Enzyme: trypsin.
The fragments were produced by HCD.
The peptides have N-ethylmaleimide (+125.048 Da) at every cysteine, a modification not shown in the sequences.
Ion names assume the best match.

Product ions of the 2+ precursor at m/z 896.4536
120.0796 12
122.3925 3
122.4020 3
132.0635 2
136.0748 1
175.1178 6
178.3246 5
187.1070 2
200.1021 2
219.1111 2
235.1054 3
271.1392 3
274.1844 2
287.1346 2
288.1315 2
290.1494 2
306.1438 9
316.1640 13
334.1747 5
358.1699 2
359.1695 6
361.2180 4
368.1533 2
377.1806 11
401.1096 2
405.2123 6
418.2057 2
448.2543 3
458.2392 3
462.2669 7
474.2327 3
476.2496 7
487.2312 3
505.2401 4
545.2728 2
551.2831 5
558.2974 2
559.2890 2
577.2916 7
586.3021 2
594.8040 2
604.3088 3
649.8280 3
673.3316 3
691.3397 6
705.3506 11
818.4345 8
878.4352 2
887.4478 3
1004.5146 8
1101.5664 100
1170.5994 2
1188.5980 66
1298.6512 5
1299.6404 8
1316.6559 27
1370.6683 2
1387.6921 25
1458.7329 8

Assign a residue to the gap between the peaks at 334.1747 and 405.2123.
Gap 71.0376: alanine (A), residue mass 71.0371.

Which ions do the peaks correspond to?
175.1178 [y1 +R], 274.1844 [y2 +V], 361.2180 [y3 +S], 462.2669 [y4 +T], 577.2916 [y5 +D], 705.3506 [y6 +Q], 818.4345 [y7 +L], 1004.5146 [y8 +W], 1101.5664 [y9 +P], 551.2831 [y9++], 1188.5980 [y10 +S], 594.8040 [y10++], 1316.6559 [y11 +Q], 1387.6921 [y12 +A], 1458.7329 [y13 +A], 187.1070 [b2 +VS], 334.1747 [b3 +F], 405.2123 [b4 +A], 476.2496 [b5 +A], 604.3088 [b6 +Q], 691.3397 [b7 +S], 1298.6512 [y11-H2O], 1299.6404 [y11-NH3], 649.8280 [y11-H2O++], 1370.6683 [y12-NH3], 316.1640 [b3-H2O], 458.2392 [b5-H2O], 586.3021 [b6-H2O], 673.3316 [b7-H2O], 448.2543 [a5], 887.4478 [prec-H2O++], 200.1021 [AQ internal], 219.1111 [FA internal], 235.1054 [SF internal], 271.1392 [AAQ internal], 287.1346 [AQS internal], 288.1315 [SFA-H2O internal], 290.1494 [FAA internal], 306.1438 [SFA internal], 358.1699 [AAQS internal], 377.1806 [SFAA internal], 418.2057 [FAAQ internal], 120.0796 [imm(F)]

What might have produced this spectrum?
VSFAAQSPWLQDTSVR (prob. 0.99)

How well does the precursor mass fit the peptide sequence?
-1.4 ppm, based on a calculated m/z of 896.4549.